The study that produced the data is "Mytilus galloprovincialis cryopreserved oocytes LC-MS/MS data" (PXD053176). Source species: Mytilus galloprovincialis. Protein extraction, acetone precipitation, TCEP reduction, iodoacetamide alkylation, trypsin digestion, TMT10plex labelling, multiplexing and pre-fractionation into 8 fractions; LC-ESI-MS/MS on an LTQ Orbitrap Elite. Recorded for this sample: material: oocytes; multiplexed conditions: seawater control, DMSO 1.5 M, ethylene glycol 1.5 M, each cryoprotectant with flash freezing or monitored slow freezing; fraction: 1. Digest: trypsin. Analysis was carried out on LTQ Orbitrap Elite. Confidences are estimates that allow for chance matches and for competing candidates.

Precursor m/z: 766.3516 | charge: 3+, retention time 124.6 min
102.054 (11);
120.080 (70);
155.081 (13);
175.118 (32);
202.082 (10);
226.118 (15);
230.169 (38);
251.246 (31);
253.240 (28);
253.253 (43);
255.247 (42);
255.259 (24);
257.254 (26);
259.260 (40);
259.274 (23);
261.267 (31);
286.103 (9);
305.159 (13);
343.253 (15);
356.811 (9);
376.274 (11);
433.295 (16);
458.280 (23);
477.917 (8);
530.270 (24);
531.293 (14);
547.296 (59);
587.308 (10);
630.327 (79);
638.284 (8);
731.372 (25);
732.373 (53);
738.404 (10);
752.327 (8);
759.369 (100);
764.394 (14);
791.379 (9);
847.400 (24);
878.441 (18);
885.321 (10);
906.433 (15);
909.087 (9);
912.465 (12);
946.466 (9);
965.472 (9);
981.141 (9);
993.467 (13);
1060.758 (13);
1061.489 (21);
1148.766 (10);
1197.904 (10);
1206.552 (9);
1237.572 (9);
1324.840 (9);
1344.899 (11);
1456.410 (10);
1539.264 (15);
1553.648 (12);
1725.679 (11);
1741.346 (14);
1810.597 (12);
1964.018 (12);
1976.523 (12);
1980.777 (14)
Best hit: [+229.1629]-IDGDEFSNEDVDGQPGAFR (prob. 99%)
PTMs: a TMT 6/10/11-plex tag on the N-terminus
Molecular formula: C95[13C]4H146N25[15N]O37
Mass error: -5.1 ppm
Share of listed intensity explained: 52%
Fragment annotation:
E immonium 102.054
F immonium 120.080
internal PG 155.081
y1 175.118
internal SN 202.082
internal QP 226.118
tag ion 230.169
y2-NH3 305.159
b1 343.253
b2 458.280
y5-NH3 530.270
y5 547.296
b4 630.327
a5 731.372
y7 732.373
b5 759.369
y8 847.400
a6 878.441
b6 906.433
y9 946.466
a7 965.472
b7 993.467
y10 1061.489